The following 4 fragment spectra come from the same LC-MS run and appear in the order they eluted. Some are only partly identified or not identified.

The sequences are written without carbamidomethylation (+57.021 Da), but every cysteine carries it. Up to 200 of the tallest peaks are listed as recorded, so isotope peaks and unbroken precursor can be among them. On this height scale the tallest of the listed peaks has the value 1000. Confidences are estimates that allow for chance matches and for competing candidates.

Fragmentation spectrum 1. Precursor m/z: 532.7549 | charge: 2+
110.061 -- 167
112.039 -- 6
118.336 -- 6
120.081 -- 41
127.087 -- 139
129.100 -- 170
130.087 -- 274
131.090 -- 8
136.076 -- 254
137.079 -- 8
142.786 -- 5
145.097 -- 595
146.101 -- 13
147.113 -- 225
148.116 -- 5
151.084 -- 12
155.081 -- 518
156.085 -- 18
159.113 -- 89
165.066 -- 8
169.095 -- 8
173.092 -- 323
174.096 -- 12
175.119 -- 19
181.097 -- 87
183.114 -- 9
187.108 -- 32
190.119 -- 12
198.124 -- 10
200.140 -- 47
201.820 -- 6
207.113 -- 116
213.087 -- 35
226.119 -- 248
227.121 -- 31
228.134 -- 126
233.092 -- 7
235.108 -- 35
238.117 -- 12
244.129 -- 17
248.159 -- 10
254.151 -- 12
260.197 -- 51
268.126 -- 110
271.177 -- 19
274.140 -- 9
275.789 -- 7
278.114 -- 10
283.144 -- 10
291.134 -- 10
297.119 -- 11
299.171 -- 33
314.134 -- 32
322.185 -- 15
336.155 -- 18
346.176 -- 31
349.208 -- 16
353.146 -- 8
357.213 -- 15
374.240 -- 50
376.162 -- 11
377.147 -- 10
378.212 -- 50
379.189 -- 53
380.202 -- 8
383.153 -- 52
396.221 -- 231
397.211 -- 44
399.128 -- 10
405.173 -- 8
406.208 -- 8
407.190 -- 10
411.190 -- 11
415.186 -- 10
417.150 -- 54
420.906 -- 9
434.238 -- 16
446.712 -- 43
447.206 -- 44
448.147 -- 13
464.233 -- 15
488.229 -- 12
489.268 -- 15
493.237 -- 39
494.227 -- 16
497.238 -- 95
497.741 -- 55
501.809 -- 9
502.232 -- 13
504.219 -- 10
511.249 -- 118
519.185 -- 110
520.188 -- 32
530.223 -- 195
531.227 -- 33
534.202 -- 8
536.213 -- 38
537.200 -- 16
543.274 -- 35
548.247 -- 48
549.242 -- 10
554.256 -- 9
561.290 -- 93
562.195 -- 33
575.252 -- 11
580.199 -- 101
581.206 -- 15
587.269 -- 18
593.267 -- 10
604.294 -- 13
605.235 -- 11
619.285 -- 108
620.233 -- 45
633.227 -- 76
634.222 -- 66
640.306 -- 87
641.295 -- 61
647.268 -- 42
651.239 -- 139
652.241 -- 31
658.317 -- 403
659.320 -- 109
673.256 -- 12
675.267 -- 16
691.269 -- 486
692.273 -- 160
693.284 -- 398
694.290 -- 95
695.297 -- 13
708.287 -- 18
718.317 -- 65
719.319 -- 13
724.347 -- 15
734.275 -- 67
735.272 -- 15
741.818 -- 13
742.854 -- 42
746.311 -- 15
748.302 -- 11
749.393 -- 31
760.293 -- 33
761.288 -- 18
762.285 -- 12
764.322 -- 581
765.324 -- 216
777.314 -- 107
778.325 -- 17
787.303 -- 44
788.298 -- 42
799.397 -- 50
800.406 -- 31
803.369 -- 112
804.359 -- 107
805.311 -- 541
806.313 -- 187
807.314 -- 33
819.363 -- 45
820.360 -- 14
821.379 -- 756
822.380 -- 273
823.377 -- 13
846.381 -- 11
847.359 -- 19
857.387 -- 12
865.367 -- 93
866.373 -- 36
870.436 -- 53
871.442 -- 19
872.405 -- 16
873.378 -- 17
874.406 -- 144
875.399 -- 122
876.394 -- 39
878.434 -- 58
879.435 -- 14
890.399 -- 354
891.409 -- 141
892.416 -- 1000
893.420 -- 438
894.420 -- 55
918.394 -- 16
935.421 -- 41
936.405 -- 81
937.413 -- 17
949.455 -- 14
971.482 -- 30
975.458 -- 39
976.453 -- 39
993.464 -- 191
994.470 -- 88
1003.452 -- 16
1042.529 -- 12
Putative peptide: ATAYFDNLK + a sodium ion in place of a proton (+21.982 Da) (site open)
Estimated confidence: fairly confident, 90%
Protein: Cell wall glycoprotein (CKM354_000458700, A0A9P3CK71)
Measured neutral mass: 1063.495 Da
Peak assignments: 120.08 (Imm-F), 130.09 (y1-NH3), 131.09 (y1-NH3 isotope), 136.08 (Imm-Y), 137.08 (Imm-Y isotope), 145.10 (a2), 146.10 (a2 isotope), 147.11 (y1), 148.12 (y1 isotope), 155.08 (b2-H2O), 156.09 (b2-H2O isotope), 173.09 (b2), 174.10 (b2 isotope), 200.14 (NL-CO internal), 207.11 (AY-CO internal), 226.12 (b3-H2O), 227.12 (b3-H2O isotope), 228.13 (NL internal), 235.11 (AY internal), 244.13 (b3), 260.20 (y2), 336.16 (TAY internal), 357.21 (y3-NH3), 374.24 (y3), 399.13 (FD(na)N internal), 407.19 (b4), 411.19 (y6++), 446.71 (y7++), 448.15 (YFD(na) internal), 488.23 (y8-H2O++), 493.24 (y4-H2O), 494.23 (y4-NH3), 497.24 (y8++), 497.74 (y8++ isotope), 511.25 (y4), 519.19 (AYFD(na) internal), 520.19 (AYFD(na) internal isotope), 554.26 (b5), 640.31 (y5-H2O), 641.30 (y5-NH3), 658.32 (y5), 659.32 (y5 isotope), 673.26 (b6-H2O), 691.27 (b6), 692.27 (b6 isotope), 777.31 (a7), 787.30 (b7-H2O), 803.37 (y6-H2O), 804.36 (y6-NH3), 805.31 (b7), 806.31 (b7 isotope), 807.31 (b7 2nd isotope), 821.38 (y6), 822.38 (y6 isotope), 823.38 (y6 2nd isotope), 874.41 (y7-H2O), 890.40 (a8), 891.41 (a8 isotope), 892.42 (y7), 893.42 (y7 isotope), 894.42 (y7 2nd isotope), 918.39 (b8), 975.46 (y8-H2O), 976.45 (y8-H2O isotope), 993.46 (y8), 994.47 (y8 isotope)

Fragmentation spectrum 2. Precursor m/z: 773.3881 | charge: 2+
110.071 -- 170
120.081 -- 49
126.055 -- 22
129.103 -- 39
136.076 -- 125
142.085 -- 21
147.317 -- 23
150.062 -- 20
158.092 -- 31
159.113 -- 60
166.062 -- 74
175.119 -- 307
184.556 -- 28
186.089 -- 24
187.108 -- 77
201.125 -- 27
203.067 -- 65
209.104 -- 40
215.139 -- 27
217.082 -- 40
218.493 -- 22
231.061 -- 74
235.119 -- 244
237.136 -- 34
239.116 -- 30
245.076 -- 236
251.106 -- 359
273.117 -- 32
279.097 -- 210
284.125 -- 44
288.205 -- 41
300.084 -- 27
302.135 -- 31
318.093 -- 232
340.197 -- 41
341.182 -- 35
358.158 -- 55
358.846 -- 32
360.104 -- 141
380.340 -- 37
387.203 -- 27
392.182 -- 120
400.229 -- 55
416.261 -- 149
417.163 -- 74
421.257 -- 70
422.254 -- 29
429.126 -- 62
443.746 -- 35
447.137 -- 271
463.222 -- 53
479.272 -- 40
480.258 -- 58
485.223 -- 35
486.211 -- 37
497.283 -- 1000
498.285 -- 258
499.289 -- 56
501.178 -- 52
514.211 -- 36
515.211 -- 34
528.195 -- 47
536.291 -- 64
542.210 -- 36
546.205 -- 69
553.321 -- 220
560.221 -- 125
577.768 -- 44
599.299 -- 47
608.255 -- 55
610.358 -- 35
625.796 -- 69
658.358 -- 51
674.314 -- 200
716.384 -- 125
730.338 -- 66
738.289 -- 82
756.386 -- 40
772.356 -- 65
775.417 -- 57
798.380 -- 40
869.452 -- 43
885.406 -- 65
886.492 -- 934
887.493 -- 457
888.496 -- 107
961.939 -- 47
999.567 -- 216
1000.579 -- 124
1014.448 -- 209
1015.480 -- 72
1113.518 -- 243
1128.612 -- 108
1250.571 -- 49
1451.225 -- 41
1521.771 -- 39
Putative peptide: VSDDEIIGYHQLR isolated at M+1
Estimated confidence: confident, 99%
PTMs: none
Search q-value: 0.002
Measured neutral mass: 1544.762 Da (M+1 peak)
Peak assignments: 110.07 (Imm-H), 136.08 (Imm-Y), 158.09 (y1-NH3), 159.11 (a2), 175.12 (y1), 187.11 (b2), 284.13 (b3-H2O), 288.21 (y2), 300.08 (SDD-H2O internal), 302.14 (b3), 318.09 (SDD internal), 360.10 (DDE internal), 387.20 (y6++), 416.26 (y3), 417.16 (b4), 443.75 (y7++), 447.14 (SDDE internal), 486.21 (GYHQ internal), 528.20 (b5-H2O), 536.29 (y4-NH3), 546.21 (b5), 553.32 (y4), 716.38 (y5), 756.39 (y6-NH3), 869.45 (y7-NH3), 886.49 (y7), 887.49 (y7 isotope), 888.50 (y7 2nd isotope), 999.57 (y8), 1128.61 (y9)

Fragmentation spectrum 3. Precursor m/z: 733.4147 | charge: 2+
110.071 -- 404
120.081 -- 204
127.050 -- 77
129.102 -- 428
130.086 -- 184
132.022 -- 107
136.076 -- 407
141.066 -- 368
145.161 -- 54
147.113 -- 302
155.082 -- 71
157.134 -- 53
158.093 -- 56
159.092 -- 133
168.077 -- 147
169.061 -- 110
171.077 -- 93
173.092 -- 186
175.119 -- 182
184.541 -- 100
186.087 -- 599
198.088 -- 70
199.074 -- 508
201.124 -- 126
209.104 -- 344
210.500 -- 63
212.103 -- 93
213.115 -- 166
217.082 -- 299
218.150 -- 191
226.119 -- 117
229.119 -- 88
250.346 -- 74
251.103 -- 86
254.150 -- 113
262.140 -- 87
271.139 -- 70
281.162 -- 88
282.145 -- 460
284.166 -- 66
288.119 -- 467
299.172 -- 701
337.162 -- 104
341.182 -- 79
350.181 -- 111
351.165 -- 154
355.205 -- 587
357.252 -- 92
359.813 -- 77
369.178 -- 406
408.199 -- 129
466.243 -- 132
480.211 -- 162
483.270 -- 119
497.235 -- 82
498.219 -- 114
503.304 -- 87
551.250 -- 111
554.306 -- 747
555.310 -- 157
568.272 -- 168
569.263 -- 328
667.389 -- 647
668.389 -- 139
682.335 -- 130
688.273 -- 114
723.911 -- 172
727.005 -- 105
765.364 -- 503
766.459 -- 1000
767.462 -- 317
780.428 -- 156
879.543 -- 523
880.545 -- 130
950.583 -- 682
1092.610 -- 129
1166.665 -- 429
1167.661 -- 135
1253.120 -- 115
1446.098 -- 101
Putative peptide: QGLSEAIVLAQHAK isolated at M+1
Estimated confidence: confident, 99%
PTMs: none
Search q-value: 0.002
Measured neutral mass: 1464.815 Da (M+1 peak)
Peak assignments: 110.07 (Imm-H), 129.10 (y1-H2O), 130.09 (y1-NH3), 147.11 (y1), 158.09 (a2), 168.08 (b2-H2O), 169.06 (b2-NH3), 186.09 (b2), 199.07 (SE-H2O internal), 201.12 (y2-NH3), 209.10 (HA internal), 217.08 (SE internal), 218.15 (y2), 281.16 (b3-H2O), 282.15 (b3-NH3), 288.12 (SEA internal), 299.17 (b3), 337.16 (AQH internal), 369.18 (b4-NH3), 408.20 (AQHA internal), 466.24 (y4-NH3), 483.27 (y4), 497.24 (b5-H2O), 498.22 (b5-NH3), 554.31 (y5), 555.31 (y5 isotope), 568.27 (b6-H2O), 569.26 (b6-NH3), 667.39 (y6), 668.39 (y6 isotope), 682.34 (b7-NH3), 723.91 (precursor-H2O++), 766.46 (y7), 767.46 (y7 isotope), 780.43 (b8-H2O), 879.54 (y8), 880.55 (y8 isotope), 950.58 (y9), 1092.61 (b11-H2O), 1166.67 (y11), 1167.66 (y11 isotope)

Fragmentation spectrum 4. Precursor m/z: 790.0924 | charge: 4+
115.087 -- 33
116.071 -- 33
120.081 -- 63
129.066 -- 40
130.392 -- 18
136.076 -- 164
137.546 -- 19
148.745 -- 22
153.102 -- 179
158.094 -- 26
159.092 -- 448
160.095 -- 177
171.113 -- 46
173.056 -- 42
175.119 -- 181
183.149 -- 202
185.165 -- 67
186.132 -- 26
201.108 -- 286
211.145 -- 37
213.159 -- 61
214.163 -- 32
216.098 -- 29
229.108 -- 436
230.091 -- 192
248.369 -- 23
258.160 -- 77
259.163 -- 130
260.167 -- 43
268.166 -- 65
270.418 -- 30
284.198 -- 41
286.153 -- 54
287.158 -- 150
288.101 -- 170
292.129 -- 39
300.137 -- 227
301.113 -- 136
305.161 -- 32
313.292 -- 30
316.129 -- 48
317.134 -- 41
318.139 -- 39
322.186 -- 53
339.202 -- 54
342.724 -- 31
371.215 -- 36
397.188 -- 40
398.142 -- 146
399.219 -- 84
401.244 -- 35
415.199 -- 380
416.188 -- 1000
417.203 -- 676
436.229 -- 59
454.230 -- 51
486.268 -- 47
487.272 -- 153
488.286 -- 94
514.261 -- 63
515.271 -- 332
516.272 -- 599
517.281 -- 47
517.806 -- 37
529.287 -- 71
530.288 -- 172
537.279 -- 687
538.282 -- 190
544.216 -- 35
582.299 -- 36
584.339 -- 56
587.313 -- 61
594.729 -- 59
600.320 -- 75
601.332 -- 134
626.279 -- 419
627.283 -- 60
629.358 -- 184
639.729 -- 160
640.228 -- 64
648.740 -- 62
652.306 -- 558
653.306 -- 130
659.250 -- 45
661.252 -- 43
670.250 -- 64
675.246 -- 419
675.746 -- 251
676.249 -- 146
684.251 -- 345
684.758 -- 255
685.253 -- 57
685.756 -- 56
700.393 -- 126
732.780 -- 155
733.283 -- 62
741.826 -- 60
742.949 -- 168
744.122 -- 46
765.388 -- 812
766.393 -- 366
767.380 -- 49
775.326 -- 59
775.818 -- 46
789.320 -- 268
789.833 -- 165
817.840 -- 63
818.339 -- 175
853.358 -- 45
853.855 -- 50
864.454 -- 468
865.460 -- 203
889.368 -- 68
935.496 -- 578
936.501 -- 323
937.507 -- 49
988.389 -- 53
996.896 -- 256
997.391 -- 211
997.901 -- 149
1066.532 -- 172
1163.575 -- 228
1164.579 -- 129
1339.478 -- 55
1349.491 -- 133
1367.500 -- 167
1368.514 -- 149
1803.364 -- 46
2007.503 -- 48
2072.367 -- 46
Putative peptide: N(deam)NAWGHHACCSAPIGADGDPMAVLDTNFR isolated at M+2
Estimated confidence: leaning, 70%
Alternative assignments: NN(deam)AWGHHACCSAPIGADGDPMAVLDTNFR isolated at M+2 - doubtful, 20%
Protein: Glucose-methanol-choline oxidoreductase N-terminal domain-containing protein (CKM354_000002600, A0A9P3FBG3)
Measured neutral mass: 3156.340 Da (M+2 peak)
Peak assignments, taking the likeliest candidate: 120.08 (Imm-F), 129.07 (GA internal), 158.09 (y1-NH3), 159.09 (Imm-W), 171.11 (IG internal), 173.06 (DG internal), 175.12 (y1), 183.15 (PI-CO internal), 185.17 (VL-CO internal), 211.15 (PI internal), 213.16 (VL internal), 216.10 (TN internal), 268.17 (PIG internal), 284.20 (AVL internal), 300.14 (PMA internal), 301.11 (b3), 305.16 (y2-NH3), 322.19 (y2), 339.20 (APIG internal), 436.23 (y3), 454.23 (PIGAD internal), 537.28 (y4), 538.28 (y4 isotope), 544.22 (b5), 582.30 (y10++), 639.73 (b11-H2O++), 640.23 (b11-H2O++ isotope), 648.74 (b11++), 652.31 (y5), 653.31 (y5 isotope), 675.25 (b12-H2O++), 675.75 (b12-H2O++ isotope), 676.25 (b12-H2O++ 2nd isotope), 684.25 (b12++), 684.76 (b12++ isotope), 732.78 (b13++), 733.28 (b13++ isotope), 765.39 (y6), 766.39 (y6 isotope), 817.84 (b15++), 818.34 (b7), 853.36 (b16++), 853.86 (b16++ isotope), 864.45 (y7), 865.46 (y7 isotope), 889.37 (b8), 935.50 (y8), 936.50 (y8 isotope), 937.51 (y8 2nd isotope), 988.39 (b19-NH3++), 996.90 (b19++), 997.39 (b19++ isotope), 997.90 (b19++ 2nd isotope), 1066.53 (y9), 1163.58 (y10), 1164.58 (y10 isotope), 1349.49 (b12-H2O), 1367.50 (b12), 1368.51 (b12 isotope)

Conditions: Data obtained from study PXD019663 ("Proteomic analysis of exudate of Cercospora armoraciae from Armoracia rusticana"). In terms of species, the sample is from Cercospora armoraciae. The digesting enzyme was trypsin. Spectra from Orbitrap Fusion Lumos.